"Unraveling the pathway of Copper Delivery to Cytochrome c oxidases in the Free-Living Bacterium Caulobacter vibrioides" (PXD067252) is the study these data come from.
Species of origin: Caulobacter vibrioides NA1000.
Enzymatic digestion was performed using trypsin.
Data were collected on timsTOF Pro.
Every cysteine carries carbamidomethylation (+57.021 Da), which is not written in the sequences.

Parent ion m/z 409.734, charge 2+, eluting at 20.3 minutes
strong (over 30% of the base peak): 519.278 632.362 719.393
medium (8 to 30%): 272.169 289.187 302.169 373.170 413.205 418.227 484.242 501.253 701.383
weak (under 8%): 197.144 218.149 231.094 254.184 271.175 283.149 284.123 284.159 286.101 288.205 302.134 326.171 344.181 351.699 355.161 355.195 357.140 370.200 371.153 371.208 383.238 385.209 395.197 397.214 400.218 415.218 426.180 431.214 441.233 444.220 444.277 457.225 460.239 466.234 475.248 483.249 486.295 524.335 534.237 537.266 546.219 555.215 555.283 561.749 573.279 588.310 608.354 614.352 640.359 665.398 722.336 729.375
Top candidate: VSLTEAAK
Confidence: 99%
Mods: none
Theoretical neutral mass: 817.4545 Da
Explained intensity: 69%
Bond coverage: 6 of 7
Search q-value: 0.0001
Species: Caulobacter vibrioides
Observed mass: 817.453 Da
Order taken from the database: A7-K8
Annotated peaks: y2 218.149; y3-H2O 271.175; TEA-H2O internal 284.123; SLT-H2O internal 284.159; y3 289.187; TEA internal 302.134; SLT internal 302.169; LTE-H2O internal 326.171; LTE internal 344.181; TEAA internal 373.170; y4-H2O 400.218; LTEA internal 415.218; y4 418.227; SLTE internal 431.214; y5 519.278; y6-H2O 614.352; y6 632.362; y7-H2O 701.383; y7 719.393